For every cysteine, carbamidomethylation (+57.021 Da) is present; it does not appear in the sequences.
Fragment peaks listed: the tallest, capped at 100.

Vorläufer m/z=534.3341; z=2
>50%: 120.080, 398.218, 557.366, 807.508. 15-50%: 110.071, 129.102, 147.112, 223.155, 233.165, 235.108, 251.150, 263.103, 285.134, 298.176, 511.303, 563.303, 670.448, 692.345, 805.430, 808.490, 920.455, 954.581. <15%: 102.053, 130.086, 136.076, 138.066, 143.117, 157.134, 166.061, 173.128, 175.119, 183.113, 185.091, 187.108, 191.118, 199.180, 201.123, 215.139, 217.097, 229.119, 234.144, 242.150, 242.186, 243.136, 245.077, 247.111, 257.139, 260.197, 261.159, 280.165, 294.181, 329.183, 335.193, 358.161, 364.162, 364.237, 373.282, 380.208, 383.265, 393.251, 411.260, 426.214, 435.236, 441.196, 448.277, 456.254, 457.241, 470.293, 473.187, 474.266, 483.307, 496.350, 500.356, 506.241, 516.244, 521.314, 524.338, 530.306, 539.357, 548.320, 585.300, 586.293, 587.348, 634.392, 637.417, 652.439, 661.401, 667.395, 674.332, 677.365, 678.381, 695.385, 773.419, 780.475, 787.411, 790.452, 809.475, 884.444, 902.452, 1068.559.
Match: IFHLPSIIK, firm
Formula: C53H86N12O11
Theoretical neutral mass: 1066.6539 Da
Bonds covered: 7 of 8
Source protein: NADP-dependent oxidoreductase domain-containing protein (g.21769, A0A1B6EW77)
Stretches of unproven order: P5-S6
Peak annotations:
- imm H, 110.071
- imm F, 120.080
- y1-H2O, 129.102
- y1-NH3, 130.086
- y1, 147.112
- internal SI-CO, 173.128
- internal SI-H2O, 183.113
- internal PS, 185.091
- internal SI, 201.123
- internal HL-CO, 223.155
- a2, 233.165
- y2-H2O, 242.186
- internal HL, 251.150
- internal FH-CO, 257.139
- y2, 260.197
- b2, 261.159
- internal LPS-H2O, 280.165
- internal FH, 285.134
- internal LPS, 298.176
- y3, 373.282
- b3-H2O, 380.208
- b3, 398.218
- internal LPSI, 411.260
- internal HLPS, 435.236
- a4, 483.307
- b4, 511.303
- y5-H2O, 539.357
- y5, 557.366
- y6-H2O, 652.439
- a6, 667.395
- y6, 670.448
- b6, 695.385
- y7, 807.508
- y8, 954.581
Likely co-fragmented peptide: FDLEDLTSK (2+), giving y2 234.144, b2 263.103, y3 335.193, y4 448.277, y5 563.303, y6 692.345, y7 805.430, y8 920.455

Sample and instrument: The study traces how sperm conjugation evolved across arthropods and uses comparative proteomics of spermatostyles (sperm conjugate structures) from true bugs to test for molecular convergence with beetles. Spermatostyles pooled from several males were prepared in two replicate samples per species, each split into four gel slices. Conditions of this sample: organism: Cuerna striata; material: spermatostyles (pooled from several males); extract: SDS-PAGE gel slice, in-gel tryptic digest; fraction: gel slice 4. The peptides come from proteins digested with trypsin. Data acquired on Orbitrap Fusion Lumos.